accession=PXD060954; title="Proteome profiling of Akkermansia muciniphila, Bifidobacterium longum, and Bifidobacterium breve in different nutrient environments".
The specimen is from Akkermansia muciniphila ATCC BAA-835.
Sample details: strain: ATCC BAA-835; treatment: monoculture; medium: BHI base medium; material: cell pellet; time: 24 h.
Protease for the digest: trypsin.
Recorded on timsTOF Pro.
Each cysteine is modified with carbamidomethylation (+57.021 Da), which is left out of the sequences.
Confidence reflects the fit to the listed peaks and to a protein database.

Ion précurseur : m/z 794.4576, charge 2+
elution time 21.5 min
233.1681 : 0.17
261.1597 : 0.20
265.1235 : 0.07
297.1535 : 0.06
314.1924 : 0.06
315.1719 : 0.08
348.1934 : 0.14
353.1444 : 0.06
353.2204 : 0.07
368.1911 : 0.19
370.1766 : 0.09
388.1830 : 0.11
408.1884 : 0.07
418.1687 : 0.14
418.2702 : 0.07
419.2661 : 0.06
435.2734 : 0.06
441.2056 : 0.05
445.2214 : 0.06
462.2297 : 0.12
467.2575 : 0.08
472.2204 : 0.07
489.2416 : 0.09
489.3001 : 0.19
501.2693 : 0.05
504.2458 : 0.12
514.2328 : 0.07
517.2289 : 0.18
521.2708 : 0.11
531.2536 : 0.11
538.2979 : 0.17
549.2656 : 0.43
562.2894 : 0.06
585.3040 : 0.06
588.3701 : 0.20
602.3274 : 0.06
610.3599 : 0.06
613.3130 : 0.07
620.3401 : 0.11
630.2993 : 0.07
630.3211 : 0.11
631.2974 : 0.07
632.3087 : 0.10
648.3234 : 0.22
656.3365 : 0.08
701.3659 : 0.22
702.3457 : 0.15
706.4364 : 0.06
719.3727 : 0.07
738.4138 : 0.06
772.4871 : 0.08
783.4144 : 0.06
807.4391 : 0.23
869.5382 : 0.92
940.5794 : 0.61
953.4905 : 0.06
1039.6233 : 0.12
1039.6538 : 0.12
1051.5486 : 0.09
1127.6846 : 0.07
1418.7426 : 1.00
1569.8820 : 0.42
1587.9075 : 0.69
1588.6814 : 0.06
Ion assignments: y4 418.2702; y5 +A 489.3001; y6 +V 588.3701; y8 +AI 772.4871; y9 +P 869.5382; y9 2+ 435.2734; y10 +A 940.5794; y11 +V 1039.6538; b2 +LF 261.1597; b3 +S 348.1934; b4 +N 462.2297; b5 +S 549.2656; b6 +V 648.3234; b7 +A 719.3727; b5-H2O 531.2536; b6-H2O 630.3211; b6-NH3 631.2974; b7-H2O 701.3659; b7-NH3 702.3457; a2 233.1681; a5 521.2708; a6 620.3401; precursor 1587.9075; APAI internal 353.2204; SNSV internal 388.1830
Candidate sequences: {"LFSNSVAPAIVAASIK": "99%"}
Modified residues: none | Error: -1.6 ppm | Share of listed intensity explained: 54% | Bonds covered: 10 of 15 | Protein: 2-amino-3-ketobutyrate coenzyme A ligase (kbl, B2ULD3) | Position in protein: 273-288 | Organism: Akkermansia muciniphila | Peptide ends: one end was not made by the enzyme